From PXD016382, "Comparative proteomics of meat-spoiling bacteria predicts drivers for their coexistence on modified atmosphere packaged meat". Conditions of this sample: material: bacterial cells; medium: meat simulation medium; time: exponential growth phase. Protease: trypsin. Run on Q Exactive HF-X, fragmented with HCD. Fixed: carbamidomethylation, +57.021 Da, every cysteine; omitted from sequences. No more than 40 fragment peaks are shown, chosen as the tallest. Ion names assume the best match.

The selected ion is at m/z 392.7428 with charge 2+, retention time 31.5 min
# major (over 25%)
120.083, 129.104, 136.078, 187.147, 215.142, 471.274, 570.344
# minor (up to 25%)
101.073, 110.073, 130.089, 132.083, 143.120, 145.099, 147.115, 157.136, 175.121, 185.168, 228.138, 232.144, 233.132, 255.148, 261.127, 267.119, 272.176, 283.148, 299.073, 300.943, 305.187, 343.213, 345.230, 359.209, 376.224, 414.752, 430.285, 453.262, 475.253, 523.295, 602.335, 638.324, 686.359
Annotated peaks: 175.121 = y1; 187.147 = a2; 215.142 = b2; 345.230 = y3; 570.344 = y5
Best hit: TLPQAVR
Probability: 0.60